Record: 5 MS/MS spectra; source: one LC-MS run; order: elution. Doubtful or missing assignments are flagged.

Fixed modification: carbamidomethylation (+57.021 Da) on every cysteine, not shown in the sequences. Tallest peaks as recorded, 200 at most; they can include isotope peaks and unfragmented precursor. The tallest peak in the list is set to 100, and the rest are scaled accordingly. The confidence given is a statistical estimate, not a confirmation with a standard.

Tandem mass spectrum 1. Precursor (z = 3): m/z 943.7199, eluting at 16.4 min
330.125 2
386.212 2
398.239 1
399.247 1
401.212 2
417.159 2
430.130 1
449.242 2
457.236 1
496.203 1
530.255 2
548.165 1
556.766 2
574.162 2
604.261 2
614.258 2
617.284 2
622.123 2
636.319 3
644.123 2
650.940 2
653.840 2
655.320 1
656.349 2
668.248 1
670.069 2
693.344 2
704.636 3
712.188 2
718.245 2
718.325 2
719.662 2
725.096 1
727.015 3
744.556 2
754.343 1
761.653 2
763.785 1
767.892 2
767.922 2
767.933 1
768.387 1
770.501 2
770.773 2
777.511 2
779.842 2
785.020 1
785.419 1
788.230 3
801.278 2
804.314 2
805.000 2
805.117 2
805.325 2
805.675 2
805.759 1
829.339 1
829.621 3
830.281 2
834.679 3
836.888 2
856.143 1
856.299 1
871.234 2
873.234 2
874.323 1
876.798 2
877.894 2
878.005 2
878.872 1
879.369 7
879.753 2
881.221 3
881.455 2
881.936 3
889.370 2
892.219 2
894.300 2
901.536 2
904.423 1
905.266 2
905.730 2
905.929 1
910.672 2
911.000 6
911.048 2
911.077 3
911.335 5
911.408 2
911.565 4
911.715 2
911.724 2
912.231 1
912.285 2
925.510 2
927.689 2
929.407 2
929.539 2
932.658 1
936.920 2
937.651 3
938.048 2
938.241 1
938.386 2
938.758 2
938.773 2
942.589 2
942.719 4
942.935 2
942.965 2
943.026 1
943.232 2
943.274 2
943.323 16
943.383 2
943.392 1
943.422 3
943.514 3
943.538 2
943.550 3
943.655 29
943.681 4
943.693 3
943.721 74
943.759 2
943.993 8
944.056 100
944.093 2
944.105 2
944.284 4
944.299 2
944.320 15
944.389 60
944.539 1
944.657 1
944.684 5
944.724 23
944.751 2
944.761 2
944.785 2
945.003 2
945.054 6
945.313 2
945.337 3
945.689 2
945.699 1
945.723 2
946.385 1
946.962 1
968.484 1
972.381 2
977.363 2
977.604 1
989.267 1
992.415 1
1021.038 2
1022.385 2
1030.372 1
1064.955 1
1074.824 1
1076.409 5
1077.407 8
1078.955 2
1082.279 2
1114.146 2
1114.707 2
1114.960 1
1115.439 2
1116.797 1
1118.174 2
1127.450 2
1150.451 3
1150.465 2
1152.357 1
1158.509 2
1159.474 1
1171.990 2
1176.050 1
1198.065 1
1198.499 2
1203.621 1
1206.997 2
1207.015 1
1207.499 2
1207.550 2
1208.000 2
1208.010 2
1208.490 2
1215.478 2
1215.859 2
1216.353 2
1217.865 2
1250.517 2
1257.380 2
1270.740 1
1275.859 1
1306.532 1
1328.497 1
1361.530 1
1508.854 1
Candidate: VDDSPSTSGGSS[Phospho]DGDQRESVQQEPER
Reliability: 0.25
Other candidates: VDDSPSTS[Phospho]GGSSDGDQRESVQQEPER (0.20); VDDSPSTSGGS[Phospho]SDGDQRESVQQEPER (0.15); VDDSPS[Phospho]TSGGSSDGDQRESVQQEPER (0.10); anything else (0.30)
Positional isomers that this scan does not fully resolve.
Fragment annotation for the first candidate: 401.212 (y3), 530.255 (y4), 693.344 (y11^2), 836.888 (y14^2), 992.415 (y17^2), 1114.960 (y20^2), 1206.997 (y22^2), 1250.517 (y23^2), 330.125 (b3), 417.159 (b4), 1022.385 (b20^2), 1150.451 (b22^2), 1198.499 (y22-NH3^2), 496.203 (b5-H2O), 972.381 (b11-H2O), 856.299 (b17-NH3^2), 1077.407 (b21-H2O^2), 911.048 (precursor-H3PO4^3), 938.048 (precursor-NH3^3), 943.721 (precursor^3), 938.386 (precursor-NH3^3 M+1), 944.056 (precursor^3 M+1), 1207.499 (y22^2 M+1), 1208.000 (y22^2 M+2), 1208.010 (y22^2 M+2)

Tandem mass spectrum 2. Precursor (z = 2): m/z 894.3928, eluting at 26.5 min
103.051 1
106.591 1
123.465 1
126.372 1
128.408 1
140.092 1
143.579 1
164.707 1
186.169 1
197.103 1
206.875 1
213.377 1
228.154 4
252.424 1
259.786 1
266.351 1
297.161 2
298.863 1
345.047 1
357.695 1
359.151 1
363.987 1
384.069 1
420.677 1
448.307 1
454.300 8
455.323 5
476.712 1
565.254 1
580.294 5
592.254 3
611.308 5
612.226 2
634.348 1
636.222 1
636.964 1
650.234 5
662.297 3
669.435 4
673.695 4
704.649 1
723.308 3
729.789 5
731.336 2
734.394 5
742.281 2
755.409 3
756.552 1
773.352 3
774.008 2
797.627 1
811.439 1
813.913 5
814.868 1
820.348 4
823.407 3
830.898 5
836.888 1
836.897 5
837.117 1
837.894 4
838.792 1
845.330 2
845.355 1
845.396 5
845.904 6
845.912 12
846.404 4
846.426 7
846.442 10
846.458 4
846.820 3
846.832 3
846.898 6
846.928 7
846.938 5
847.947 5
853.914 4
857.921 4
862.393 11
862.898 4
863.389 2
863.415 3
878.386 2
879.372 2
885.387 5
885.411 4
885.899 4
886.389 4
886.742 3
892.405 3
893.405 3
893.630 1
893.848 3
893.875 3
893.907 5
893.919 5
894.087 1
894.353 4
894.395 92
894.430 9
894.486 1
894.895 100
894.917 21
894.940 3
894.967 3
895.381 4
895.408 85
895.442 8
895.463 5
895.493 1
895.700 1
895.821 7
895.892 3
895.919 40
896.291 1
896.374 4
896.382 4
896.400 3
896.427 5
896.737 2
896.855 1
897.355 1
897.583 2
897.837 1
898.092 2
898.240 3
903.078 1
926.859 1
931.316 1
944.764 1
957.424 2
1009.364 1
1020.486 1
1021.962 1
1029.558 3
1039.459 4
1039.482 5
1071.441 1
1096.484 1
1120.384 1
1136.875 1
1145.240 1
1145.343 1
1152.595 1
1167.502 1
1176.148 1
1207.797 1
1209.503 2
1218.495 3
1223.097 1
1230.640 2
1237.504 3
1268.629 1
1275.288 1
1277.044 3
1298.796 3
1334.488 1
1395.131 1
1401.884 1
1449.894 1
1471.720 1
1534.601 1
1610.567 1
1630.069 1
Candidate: RAS[Phospho]PGLSM[Oxidation]PSSS[Phospho]PPIK
Reliability: 0.65
Other candidates: RAS[Phospho]PGLSM[Oxidation]PSS[Phospho]SPPIK (0.10); RAS[Phospho]PGLSM[Oxidation]PS[Phospho]SSPPIK (0.05); anything else (0.20)
Positional isomers that this scan does not fully resolve.
Fragment annotation for the first candidate: 454.300 (y4), 892.405 (y8), 1039.459 (y9), 662.297 (b6), 896.374 (b8), 1167.502 (b11), 1334.488 (b12), 731.336 (b7-H2O), 845.396 (precursor-H3PO4^2), 862.393 (precursor-CH4SO^2), 885.387 (precursor-H2O^2), 894.395 (precursor^2), 845.904 (precursor-H3PO4^2 M+1), 846.404 (precursor-H3PO4^2 M+2), 862.898 (precursor-CH4SO^2 M+1), 894.895 (precursor^2 M+1)

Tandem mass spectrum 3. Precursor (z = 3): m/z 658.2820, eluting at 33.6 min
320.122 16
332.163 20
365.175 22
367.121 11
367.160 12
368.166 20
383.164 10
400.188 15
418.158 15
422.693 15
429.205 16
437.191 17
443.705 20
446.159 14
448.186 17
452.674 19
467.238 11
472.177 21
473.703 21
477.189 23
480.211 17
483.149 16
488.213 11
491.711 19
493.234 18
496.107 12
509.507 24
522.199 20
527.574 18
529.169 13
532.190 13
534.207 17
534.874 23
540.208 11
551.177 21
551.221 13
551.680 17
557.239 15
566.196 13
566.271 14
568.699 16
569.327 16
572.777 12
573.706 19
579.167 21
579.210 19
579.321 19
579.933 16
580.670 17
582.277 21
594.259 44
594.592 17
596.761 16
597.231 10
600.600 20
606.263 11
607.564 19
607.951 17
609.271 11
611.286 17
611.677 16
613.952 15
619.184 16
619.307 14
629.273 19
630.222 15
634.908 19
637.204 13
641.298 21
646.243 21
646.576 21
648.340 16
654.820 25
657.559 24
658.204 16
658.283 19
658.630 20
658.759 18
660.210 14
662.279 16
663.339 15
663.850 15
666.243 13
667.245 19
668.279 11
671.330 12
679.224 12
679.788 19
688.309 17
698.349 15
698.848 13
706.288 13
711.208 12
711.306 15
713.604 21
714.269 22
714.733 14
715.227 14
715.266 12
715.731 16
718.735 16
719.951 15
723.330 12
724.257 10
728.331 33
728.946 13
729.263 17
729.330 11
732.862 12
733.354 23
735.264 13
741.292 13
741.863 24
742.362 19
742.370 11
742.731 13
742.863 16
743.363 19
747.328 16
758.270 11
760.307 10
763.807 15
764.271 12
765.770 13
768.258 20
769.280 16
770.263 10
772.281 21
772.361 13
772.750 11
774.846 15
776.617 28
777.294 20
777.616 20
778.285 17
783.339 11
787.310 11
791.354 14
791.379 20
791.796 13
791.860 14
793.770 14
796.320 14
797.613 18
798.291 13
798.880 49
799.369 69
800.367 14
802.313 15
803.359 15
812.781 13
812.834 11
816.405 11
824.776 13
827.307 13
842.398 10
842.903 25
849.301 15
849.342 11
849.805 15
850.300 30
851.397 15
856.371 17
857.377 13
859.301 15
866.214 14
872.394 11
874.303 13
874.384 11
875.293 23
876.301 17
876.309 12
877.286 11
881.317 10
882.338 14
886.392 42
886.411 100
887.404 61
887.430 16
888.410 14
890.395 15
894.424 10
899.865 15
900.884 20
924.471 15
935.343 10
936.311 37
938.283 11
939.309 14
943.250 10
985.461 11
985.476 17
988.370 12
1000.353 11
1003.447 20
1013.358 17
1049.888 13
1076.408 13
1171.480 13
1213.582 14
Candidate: SSSMSS[Phospho]IDLVSASDDVHR
Reliability: 0.90
Other candidates: SSSMS[Phospho]SIDLVSASDDVHR (0.05)
Positional isomers that this scan does not fully resolve.
Bond coverage: 11 of 17 | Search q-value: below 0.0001 | Residues the ladder does not order: M4-S5, S6-I7, D14-H17
Fragment annotation for the first candidate: 641.298 (y5), 728.331 (y6), 799.369 (y7), 400.188 (y7^2), 886.392 (y8), 443.705 (y8^2), 985.476 (y9), 493.234 (y9^2), 1213.582 (y11), 747.328 (y13^2), 856.371 (y15^2), 629.273 (y17^3), 875.293 (b8), 988.370 (b9), 899.865 (b17^2), 711.306 (y6-NH3), 654.820 (y12-H2O^2), 698.349 (y13-H3PO4^2), 741.863 (y14-H3PO4^2), 894.424 (y17-H3PO4^2), 662.279 (b7-H3PO4), 890.395 (b9-H3PO4), 658.283 (precursor^3), 483.149 (int(SS[Phospho]ID)), 698.848 (y13-H3PO4^2 M+1), 729.330 (y6 M+1), 742.362 (y14-H3PO4^2 M+1), 742.370 (y14-H3PO4^2 M+1), 742.863 (y14-H3PO4^2 M+2), 743.363 (y14-H3PO4^2 M+3), 800.367 (y7 M+1), 876.301 (b8 M+1)

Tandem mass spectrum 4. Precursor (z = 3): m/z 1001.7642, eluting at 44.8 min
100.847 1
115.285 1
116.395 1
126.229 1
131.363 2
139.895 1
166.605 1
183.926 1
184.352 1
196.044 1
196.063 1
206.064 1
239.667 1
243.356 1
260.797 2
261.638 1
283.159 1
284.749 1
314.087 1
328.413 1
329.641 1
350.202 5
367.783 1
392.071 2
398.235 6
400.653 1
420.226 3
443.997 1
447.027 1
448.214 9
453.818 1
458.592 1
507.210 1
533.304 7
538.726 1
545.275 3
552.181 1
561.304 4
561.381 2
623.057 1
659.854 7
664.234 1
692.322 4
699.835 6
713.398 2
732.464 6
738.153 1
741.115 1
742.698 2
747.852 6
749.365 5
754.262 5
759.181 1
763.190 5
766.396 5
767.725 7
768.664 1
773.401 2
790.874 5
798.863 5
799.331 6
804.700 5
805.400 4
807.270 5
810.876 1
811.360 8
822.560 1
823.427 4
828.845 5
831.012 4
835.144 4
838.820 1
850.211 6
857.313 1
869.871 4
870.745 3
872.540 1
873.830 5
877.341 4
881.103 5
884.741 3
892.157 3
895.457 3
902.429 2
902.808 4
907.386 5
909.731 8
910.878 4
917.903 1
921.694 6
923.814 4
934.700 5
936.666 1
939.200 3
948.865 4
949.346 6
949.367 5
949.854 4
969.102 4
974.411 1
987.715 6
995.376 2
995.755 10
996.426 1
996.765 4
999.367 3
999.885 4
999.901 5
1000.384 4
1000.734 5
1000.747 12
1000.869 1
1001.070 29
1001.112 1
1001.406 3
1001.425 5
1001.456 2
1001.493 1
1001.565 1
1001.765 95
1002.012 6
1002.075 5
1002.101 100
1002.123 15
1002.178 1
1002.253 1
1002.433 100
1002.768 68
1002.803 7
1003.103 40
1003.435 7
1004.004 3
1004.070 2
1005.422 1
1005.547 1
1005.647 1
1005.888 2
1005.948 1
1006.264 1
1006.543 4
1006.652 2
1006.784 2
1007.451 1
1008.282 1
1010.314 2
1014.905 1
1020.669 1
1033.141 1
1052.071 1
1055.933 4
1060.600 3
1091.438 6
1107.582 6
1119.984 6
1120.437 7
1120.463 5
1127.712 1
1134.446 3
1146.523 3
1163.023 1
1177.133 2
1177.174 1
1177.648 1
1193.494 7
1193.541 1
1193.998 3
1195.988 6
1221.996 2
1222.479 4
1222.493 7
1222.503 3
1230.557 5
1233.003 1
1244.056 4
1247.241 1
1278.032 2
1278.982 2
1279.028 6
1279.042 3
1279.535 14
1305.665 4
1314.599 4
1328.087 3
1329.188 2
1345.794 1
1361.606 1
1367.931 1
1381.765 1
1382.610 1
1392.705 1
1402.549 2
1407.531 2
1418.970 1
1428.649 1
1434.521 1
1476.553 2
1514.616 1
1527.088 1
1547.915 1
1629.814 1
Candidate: YNAVLGFGALTPTS[Phospho]PQSSHPDS[Phospho]PENEK
Reliability: 0.30
Other candidates: YNAVLGFGALTPTSPQSS[Phospho]HPDS[Phospho]PENEK (0.25); YNAVLGFGALTPTSPQS[Phospho]SHPDS[Phospho]PENEK (0.20); YNAVLGFGALTPT[Phospho]SPQSSHPDS[Phospho]PENEK (0.05); anything else (0.20)
Positional isomers that this scan does not fully resolve.
Fragment annotation for the first candidate: 995.376 (y8), 948.865 (y16^2), 999.367 (y17^2), 1055.933 (y18^2), 1091.438 (y19^2), 1193.494 (y21^2), 1221.996 (y22^2), 1328.087 (y24^2), 448.214 (b4), 561.304 (b5), 1006.543 (b10), 1107.582 (b11), 1305.665 (b13), 1314.599 (y25-H3PO4^2), 805.400 (b8-NH3), 420.226 (a4), 969.102 (precursor-H3PO4^3), 995.755 (precursor-H2O^3), 1001.765 (precursor^3), 949.367 (y16^2 M+1), 1002.101 (precursor^3 M+1), 1193.998 (y21^2 M+1), 1222.503 (y22^2 M+1)

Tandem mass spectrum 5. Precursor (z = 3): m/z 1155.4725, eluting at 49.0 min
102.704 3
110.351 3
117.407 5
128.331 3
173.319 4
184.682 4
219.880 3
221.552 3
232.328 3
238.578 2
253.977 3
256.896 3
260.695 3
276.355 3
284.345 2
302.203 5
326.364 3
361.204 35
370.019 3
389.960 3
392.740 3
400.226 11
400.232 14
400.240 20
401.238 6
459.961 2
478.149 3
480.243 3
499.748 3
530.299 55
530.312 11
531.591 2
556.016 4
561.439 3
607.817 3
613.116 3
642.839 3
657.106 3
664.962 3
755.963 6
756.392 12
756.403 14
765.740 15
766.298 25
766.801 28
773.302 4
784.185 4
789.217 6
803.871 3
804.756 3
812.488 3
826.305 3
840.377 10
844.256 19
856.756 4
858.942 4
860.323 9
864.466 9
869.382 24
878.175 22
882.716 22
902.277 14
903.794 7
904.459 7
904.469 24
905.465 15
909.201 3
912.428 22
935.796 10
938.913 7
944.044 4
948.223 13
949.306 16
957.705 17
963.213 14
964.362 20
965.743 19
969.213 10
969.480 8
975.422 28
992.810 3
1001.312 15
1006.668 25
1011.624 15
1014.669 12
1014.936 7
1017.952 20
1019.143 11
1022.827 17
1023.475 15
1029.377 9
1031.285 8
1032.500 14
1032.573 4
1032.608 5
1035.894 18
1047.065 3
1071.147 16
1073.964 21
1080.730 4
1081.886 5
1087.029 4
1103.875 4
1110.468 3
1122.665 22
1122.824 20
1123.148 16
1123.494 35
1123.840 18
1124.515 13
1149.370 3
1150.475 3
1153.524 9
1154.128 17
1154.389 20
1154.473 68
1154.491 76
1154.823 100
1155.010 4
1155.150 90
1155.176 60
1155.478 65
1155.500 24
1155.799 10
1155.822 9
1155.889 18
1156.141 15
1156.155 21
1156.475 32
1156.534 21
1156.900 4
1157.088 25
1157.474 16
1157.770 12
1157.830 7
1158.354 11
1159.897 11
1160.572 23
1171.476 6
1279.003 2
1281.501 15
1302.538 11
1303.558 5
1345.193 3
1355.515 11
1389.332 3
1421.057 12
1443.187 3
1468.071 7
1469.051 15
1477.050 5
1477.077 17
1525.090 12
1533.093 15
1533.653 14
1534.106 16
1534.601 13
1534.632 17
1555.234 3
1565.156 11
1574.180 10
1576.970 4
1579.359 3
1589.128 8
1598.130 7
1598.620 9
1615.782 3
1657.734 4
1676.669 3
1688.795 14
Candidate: TFAPLPEFEQEEDDGEVTEDS[Phospho]DEDFIQPR
Reliability: 0.55
Other candidates: TFAPLPEFEQEEDDGEVT[Phospho]EDSDEDFIQPR (0.35)
Positional isomers that this scan does not fully resolve.
Fragment annotation for the first candidate: 400.232 (y3), 904.459 (y7), 766.298 (y12^2), 1281.501 (y21^2), 1468.071 (y24^2), 530.299 (b5), 756.392 (b7), 1032.500 (b9), 1160.572 (b10), 1533.653 (b13), 1122.824 (precursor-H3PO4^3), 1155.478 (precursor^3), 401.238 (y3 M+1), 766.801 (y12^2 M+1), 1155.822 (precursor^3 M+1), 1156.155 (precursor^3 M+2)

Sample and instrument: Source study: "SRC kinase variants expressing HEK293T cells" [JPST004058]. Species sampled: Homo sapiens. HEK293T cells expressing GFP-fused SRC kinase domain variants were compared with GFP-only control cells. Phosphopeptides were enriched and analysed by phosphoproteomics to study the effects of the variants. Digestion: trypsin.